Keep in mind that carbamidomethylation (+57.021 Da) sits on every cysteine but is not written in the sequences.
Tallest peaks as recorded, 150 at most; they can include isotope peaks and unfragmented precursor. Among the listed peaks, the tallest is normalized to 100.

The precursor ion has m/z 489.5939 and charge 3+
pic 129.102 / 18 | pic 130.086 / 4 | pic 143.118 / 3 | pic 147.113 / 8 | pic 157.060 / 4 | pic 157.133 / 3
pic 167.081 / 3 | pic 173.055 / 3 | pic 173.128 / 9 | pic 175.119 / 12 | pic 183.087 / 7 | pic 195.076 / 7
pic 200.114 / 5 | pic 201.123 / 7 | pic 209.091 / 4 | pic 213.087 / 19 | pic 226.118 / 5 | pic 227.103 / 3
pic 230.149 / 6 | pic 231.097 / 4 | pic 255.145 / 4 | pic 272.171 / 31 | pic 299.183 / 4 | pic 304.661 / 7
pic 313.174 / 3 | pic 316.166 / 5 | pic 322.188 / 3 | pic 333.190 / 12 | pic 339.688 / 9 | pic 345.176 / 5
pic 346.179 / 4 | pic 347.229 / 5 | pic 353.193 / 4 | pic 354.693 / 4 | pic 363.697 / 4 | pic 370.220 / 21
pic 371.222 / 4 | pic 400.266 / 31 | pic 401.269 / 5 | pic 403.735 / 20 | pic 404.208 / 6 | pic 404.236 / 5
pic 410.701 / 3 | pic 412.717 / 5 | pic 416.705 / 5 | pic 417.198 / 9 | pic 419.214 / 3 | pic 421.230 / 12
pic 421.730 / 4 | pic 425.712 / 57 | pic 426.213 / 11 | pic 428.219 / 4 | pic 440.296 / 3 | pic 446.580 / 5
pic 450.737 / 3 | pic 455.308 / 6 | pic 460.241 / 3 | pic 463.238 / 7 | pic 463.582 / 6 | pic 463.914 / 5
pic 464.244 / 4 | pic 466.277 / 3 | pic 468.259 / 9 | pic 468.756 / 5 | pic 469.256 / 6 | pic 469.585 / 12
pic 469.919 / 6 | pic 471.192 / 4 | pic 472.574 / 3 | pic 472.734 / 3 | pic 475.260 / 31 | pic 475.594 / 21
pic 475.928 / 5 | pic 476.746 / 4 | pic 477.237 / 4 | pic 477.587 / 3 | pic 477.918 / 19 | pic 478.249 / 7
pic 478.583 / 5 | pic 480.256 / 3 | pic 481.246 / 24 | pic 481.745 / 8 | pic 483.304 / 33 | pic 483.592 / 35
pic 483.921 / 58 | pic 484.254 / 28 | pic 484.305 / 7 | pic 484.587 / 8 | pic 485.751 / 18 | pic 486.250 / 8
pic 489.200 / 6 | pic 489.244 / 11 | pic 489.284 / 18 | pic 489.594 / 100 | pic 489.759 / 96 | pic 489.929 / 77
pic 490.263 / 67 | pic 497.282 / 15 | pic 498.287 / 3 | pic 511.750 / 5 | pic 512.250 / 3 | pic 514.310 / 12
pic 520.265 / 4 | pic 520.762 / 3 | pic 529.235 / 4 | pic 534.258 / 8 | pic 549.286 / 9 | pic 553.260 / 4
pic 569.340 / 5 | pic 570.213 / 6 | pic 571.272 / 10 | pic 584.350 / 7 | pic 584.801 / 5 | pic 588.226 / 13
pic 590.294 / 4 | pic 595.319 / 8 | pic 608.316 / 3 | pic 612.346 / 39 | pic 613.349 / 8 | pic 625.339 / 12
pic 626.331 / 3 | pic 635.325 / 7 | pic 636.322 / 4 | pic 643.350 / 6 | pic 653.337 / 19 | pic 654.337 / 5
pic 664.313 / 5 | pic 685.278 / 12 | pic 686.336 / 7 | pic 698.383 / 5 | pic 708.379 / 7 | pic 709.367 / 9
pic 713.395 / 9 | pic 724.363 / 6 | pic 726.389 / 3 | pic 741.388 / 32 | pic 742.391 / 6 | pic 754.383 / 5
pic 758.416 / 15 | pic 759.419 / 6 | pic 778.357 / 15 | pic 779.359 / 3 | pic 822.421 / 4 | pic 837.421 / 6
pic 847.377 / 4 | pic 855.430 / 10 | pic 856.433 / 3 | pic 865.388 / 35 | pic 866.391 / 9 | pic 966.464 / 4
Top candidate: [+43.0058]-VLARETQPQEPR [strong]
PTMs: carbamylation on the N-terminus; Calculated monoisotopic mass: 1465.7637 Da; Precursor error: -2.6 ppm; Explained intensity: 36%; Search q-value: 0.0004; Protein match: G1/S-specific cyclin-D2-like (LOC113508375, A0A7E5X1W7); Position in protein: 255-266; Protein's organism: Trichoplusia ni
Peak labels: 175.119: y1; 255.145: y2-17; 272.171: y2; 304.661: y5-18^2+; 412.717: b7-17^2+; 419.214: y7-18^2+; 421.230: b7^2+; 421.730: b7^2+ iso1; 428.219: y7^2+; 455.308: a4; 466.277: b4-17; 483.304: b4; 483.592: precursor-18^3+; 483.921: precursor-17^3+; 484.254: precursor-17^3+ iso1; 484.587: precursor-17^3+ iso2; 489.594: precursor^3+; 489.929: precursor^3+ iso1; 490.263: precursor^3+ iso2; 584.350: a5; 595.319: b5-17; 608.316: y5-18; 612.346: b5; 613.349: b5 iso1; 626.331: y5; 713.395: b6; 754.383: y6; 837.421: y7-18; 855.430: y7; 856.433: y7 iso1; 966.464: y8-18

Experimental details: Taxon: Trichoplusia ni. Conditions of this sample: strain: High Five cells; material: purified recombinant human UBR4/KCMF1/CALM1 complex with copurified insect proteins; extract: HisTrap affinity and size-exclusion purification. Proteolysis was carried out with trypsin. Measured on Orbitrap Exploris 480 (HCD).